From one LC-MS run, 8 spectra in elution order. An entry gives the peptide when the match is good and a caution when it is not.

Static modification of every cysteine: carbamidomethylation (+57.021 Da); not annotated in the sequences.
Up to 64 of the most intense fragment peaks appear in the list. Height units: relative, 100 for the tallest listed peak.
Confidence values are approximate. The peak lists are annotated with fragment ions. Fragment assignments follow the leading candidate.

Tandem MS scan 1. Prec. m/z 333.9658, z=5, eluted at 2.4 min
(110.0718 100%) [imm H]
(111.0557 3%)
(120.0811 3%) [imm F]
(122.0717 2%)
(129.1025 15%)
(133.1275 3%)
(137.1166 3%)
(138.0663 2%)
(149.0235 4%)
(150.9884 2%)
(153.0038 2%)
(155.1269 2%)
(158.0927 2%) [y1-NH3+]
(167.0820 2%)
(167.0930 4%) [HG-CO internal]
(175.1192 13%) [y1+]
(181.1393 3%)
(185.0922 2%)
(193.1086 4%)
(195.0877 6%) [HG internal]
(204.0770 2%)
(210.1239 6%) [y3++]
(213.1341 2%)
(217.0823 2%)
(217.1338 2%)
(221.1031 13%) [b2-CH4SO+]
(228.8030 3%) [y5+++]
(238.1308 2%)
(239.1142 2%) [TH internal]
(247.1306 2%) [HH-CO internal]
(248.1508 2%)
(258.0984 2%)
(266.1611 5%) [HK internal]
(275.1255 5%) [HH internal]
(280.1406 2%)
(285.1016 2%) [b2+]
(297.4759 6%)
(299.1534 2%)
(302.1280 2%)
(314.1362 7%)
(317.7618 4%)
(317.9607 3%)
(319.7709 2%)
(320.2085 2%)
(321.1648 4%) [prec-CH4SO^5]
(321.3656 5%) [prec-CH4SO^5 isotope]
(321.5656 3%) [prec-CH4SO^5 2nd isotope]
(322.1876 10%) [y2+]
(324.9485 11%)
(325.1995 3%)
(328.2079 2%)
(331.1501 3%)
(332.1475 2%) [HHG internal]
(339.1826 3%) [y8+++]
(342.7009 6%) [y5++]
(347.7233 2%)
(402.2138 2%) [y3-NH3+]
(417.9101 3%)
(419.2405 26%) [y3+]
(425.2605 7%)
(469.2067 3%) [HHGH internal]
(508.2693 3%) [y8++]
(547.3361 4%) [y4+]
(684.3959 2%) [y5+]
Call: HM(+15.99)QTHHGHHKPFR, probability 0.99

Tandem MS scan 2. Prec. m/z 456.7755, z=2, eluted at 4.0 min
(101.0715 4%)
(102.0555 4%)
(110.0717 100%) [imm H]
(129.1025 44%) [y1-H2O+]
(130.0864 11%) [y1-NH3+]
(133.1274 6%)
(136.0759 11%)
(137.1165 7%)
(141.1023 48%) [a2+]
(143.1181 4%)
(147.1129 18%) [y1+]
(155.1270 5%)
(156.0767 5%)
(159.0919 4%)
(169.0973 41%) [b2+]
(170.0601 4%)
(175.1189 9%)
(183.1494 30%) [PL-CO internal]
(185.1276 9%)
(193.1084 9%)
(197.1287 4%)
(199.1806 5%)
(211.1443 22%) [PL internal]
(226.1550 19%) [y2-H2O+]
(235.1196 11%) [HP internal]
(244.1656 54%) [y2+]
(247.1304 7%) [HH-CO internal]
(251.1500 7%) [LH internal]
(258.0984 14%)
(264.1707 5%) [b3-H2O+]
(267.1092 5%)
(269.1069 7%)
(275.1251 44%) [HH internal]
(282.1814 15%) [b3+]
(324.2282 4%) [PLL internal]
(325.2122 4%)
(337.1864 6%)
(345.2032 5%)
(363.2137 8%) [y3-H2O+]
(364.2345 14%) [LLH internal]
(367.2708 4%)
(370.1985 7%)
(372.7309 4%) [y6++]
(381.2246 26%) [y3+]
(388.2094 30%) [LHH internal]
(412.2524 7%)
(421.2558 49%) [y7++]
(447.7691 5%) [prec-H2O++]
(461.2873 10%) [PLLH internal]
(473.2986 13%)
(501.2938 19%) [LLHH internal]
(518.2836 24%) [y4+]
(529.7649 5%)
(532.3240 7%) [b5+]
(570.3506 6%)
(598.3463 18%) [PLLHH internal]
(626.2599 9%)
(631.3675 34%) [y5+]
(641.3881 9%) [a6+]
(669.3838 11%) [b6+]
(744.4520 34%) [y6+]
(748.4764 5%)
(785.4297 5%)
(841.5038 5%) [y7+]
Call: APLLHHPK, probability 0.99

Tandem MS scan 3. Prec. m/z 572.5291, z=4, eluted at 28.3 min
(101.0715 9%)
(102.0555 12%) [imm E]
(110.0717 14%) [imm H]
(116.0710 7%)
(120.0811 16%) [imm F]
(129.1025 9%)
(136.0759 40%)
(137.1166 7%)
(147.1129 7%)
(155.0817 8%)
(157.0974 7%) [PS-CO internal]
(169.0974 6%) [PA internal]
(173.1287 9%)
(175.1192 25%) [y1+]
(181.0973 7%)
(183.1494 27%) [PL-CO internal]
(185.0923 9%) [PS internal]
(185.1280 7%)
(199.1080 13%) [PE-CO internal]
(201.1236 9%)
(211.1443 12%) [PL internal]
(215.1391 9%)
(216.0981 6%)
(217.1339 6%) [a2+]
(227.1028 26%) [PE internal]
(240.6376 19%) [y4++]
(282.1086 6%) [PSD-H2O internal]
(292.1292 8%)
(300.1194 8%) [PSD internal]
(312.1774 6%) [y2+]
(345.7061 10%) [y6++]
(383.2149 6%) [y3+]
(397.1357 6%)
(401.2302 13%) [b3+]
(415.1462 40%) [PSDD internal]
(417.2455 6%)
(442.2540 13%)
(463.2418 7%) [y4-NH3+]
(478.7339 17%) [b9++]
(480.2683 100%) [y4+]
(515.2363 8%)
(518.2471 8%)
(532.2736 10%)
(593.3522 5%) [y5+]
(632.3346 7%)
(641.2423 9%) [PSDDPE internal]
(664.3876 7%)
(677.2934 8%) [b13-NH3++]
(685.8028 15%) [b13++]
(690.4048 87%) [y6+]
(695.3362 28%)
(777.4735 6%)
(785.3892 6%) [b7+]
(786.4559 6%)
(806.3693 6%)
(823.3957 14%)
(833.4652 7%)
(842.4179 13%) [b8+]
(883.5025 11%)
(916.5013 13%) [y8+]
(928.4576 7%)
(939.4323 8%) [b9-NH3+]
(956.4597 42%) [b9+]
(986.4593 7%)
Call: PFRPASEGNPSDDPEPLPAHR with an M+1 precursor, probability 0.90

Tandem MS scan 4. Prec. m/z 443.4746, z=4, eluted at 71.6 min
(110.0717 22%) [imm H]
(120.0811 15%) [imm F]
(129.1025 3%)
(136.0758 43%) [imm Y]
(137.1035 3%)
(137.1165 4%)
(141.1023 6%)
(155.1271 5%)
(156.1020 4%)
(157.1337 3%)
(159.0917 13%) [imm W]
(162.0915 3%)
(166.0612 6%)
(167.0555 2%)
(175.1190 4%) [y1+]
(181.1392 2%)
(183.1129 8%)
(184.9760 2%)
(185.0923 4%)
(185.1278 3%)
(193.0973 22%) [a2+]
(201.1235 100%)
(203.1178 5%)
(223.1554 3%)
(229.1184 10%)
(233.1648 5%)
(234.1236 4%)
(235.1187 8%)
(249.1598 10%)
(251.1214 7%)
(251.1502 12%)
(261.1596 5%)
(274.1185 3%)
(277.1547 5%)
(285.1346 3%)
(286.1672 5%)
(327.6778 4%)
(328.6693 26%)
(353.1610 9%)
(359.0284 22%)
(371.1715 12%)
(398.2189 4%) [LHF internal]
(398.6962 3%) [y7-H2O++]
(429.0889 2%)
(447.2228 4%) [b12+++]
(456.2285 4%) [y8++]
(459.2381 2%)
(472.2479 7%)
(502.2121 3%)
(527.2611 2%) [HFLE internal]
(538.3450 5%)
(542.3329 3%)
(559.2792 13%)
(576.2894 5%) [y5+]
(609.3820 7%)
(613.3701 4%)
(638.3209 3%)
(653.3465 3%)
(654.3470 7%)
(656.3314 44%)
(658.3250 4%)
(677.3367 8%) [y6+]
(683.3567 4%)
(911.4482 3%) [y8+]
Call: GYLHFLEPHTSGWAR, probability 0.90

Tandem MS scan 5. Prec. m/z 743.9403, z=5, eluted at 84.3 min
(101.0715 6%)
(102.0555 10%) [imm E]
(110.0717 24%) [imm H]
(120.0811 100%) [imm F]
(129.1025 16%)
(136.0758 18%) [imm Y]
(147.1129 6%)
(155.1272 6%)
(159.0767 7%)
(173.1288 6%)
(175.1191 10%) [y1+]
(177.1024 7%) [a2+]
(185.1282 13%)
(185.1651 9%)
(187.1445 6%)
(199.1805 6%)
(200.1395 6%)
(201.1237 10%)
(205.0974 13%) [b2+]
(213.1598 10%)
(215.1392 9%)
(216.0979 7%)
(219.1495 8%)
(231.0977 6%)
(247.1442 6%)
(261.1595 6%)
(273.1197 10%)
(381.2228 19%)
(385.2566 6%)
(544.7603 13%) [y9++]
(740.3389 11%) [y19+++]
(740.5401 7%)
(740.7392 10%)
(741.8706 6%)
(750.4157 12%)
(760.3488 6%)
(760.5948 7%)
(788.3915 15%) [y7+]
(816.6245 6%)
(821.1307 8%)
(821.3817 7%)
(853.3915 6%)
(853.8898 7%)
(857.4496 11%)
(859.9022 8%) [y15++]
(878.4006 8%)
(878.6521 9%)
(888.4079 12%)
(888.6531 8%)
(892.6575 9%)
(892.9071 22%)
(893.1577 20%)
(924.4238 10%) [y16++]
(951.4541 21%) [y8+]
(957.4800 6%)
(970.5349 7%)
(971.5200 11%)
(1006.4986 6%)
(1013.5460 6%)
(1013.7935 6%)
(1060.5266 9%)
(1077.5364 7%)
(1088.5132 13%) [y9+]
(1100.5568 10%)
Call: FGTEELFKDENEGENKEEDSSVIHYDNEAIAR with an M+1 precursor, probability 0.80; alternatively something else, probability 0.20

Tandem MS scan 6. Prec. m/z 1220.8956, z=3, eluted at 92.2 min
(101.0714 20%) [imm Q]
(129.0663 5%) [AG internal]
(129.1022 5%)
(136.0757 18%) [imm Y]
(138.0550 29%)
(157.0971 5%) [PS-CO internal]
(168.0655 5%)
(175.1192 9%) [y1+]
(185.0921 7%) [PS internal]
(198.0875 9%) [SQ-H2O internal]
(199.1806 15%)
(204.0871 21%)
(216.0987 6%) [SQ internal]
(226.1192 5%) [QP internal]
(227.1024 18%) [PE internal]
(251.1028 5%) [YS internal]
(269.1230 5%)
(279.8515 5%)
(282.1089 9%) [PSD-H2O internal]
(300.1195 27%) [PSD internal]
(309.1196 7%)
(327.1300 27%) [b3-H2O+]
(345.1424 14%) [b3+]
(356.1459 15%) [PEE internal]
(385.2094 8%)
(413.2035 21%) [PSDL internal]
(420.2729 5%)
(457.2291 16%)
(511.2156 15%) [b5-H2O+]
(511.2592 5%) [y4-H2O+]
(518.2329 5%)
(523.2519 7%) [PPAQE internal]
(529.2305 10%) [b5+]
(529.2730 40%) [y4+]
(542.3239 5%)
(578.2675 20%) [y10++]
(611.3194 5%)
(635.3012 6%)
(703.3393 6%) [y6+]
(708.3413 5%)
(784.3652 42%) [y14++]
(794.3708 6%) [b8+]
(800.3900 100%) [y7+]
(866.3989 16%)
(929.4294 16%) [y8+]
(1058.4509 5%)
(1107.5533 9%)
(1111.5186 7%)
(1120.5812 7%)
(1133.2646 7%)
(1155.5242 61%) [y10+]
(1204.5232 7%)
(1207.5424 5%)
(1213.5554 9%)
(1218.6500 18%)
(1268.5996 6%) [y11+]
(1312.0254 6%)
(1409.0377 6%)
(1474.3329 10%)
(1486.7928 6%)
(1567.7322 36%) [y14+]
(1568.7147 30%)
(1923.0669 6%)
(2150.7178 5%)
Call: ESQPSPPAQEAGYSTLAQSYPSDLPEEPSSPQER with an M+1 precursor, probability 0.90

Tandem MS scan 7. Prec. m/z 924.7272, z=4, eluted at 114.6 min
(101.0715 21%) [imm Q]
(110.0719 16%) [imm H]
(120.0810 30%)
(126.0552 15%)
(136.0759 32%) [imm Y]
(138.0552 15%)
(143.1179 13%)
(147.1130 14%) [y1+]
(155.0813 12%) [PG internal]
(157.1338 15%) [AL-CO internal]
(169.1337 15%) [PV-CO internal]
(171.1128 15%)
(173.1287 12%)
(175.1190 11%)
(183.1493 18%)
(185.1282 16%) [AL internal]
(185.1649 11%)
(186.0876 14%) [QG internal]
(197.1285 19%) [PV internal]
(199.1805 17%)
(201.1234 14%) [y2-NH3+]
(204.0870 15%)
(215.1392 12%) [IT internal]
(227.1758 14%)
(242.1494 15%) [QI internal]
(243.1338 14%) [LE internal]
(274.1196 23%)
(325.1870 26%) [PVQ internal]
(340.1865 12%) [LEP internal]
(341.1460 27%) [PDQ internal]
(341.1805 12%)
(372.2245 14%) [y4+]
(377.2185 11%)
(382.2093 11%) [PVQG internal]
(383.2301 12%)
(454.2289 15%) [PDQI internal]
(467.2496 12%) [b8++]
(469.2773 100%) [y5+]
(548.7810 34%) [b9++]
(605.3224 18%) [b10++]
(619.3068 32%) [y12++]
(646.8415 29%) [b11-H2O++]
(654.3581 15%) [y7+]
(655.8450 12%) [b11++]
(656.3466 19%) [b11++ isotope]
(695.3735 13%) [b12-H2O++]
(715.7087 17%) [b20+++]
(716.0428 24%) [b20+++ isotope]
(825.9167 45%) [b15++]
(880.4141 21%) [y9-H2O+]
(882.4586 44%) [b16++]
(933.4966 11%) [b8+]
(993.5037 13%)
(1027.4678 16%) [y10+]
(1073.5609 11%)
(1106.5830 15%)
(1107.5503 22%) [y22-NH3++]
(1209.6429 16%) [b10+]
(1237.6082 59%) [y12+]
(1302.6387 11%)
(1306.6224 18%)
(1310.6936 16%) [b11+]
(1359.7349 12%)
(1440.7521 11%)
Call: RPDQIHSVYITPGADLPVQGALEPLEEDGQPPGAK with an M+1 precursor, probability 0.90

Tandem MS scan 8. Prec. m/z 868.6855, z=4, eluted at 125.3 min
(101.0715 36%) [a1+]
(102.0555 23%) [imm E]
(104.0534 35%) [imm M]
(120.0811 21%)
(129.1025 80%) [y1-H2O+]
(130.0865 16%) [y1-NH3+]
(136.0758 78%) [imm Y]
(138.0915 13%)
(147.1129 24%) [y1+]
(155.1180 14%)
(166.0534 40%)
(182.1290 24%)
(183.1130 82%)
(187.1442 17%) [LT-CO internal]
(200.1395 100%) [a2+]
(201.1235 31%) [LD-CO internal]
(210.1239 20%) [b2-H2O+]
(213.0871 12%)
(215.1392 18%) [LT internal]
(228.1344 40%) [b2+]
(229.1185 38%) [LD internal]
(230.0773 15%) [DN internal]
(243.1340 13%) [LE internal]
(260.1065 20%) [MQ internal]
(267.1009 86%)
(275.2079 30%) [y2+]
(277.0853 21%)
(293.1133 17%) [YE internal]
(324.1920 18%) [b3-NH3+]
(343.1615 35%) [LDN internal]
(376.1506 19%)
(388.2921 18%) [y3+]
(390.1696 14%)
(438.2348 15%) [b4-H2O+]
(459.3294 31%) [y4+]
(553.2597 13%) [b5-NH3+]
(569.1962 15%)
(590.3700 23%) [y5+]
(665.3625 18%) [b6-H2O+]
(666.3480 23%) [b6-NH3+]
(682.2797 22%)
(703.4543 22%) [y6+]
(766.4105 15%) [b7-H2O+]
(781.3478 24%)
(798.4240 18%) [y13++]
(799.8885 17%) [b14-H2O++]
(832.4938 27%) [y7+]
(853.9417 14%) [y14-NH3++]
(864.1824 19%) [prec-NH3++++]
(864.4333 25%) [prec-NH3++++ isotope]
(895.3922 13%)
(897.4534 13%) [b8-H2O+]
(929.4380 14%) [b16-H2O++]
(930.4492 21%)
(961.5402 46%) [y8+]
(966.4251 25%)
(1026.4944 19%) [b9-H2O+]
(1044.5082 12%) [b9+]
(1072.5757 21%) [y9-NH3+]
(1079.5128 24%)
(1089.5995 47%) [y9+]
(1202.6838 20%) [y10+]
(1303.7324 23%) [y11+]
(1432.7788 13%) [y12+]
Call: QVLDNLTMEKSDLEMQYETLQEELMALKK with an M+1 precursor, probability 0.90

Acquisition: Origin (species): Homo sapiens. Triple SILAC (Lys0/Arg0, Lys4/Arg6, Lys8/Arg10) labelling; phosphopeptides enriched by SCX fractionation with TiO2 or by phosphotyrosine immunoprecipitation; proteome fractionated into 10 fractions; TrkA interactome pull-down; LC-MS/MS on Q Exactive. Recorded for this sample: strain: SH-SY5Y; material: cells; genotype: tetracycline-inducible TrkA expression, induced; treatment: NGF, unstimulated control (SILAC mix); method: Q Exactive, triple SILAC labelling; extract: whole proteome, fractionated; silac time points: 0, 24, 48 h; fraction: F1. Cleaved with trypsin. Fragmented by HCD.